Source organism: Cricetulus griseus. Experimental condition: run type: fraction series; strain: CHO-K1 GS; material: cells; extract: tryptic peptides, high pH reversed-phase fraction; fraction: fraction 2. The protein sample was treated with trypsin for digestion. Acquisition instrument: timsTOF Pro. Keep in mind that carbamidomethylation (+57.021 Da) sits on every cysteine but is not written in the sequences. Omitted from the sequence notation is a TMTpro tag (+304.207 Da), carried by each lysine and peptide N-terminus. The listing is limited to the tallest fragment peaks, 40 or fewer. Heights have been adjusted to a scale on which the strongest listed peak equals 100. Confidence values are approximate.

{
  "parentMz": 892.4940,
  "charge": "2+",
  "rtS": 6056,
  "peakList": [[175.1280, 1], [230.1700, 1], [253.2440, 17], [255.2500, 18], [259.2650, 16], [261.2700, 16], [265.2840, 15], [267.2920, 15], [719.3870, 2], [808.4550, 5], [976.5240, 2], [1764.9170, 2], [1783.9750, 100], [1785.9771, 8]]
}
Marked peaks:
808.4550 → y4
719.3870 → b4
976.5240 → b7 +ASV
1783.9750 → precursor
Best hit: GEIDASVPEMK
Certainty: 0.60